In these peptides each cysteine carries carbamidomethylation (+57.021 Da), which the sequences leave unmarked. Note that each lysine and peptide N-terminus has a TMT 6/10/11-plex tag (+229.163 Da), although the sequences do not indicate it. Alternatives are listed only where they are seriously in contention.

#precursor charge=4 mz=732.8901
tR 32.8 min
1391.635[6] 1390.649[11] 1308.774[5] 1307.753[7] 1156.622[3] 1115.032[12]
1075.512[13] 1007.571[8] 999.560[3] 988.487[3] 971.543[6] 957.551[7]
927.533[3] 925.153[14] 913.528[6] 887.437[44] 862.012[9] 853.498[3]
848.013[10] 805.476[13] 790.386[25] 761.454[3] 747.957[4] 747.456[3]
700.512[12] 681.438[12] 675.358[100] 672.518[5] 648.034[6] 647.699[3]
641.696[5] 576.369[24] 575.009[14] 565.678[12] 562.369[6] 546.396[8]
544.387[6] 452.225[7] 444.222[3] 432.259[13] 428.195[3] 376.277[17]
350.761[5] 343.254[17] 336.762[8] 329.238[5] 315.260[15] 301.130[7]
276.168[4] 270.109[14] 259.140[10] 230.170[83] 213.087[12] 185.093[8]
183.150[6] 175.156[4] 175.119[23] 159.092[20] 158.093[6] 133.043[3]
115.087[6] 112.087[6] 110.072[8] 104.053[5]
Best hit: LKPASGRPLCPSMSTPDGWGVTR (99%)
Modifications: only the fixed ones
Intensity explained: 74%
Bonds covered: 12 of 22
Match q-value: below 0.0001
Protein match: Betaine--homocysteine S-methyltransferase 1 (bhmt, Q32LQ4)
Position in protein: 350-372
Species: Danio rerio
Neutral mass: 2927.531 Da
Stretches of unproven order: P3-C10, P11-S12, G18-W19, G20-V21
Peak assignments: 104.053 imm. M, 112.087 imm. R-NH3, 133.043 imm. C(cam), 158.093 y1-NH3, 159.092 imm. W, 175.119 y1, 185.093 internal-PS, 213.087 internal-PD, 230.170 whole tag, 259.140 y2-NH3, 270.109 internal-PDG, 276.168 y2, 301.130 internal-GWG, 315.260 a1, 343.254 b1, 350.761 b2(2+), 432.259 y4, 444.222 y8(2+), 575.009 b12(3+), 576.369 b7-NH3(2+), 647.699 b14(3+), 648.034 b14(3+) M+1, 672.518 a2, 675.358 y6, 681.438 b9-NH3(2+), 700.512 b2, 761.454 b10-NH3(2+), 790.386 y7, 853.498 b12-NH3(2+), 862.012 b12(2+), 887.437 y8, 927.533 b13(2+), 988.487 y9, 1075.512 y10, 1115.032 y21(2+), 1390.649 y13

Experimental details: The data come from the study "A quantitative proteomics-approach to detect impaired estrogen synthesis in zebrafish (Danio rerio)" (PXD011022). The biological material was derived from Danio rerio. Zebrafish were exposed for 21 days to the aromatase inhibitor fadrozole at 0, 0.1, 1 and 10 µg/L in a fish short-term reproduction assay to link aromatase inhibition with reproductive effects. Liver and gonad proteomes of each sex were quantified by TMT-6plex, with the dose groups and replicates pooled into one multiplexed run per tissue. Recorded for this sample: material: testis; time: 21 days exposure. Digestion enzyme: trypsin. The measurements were made on Q Exactive.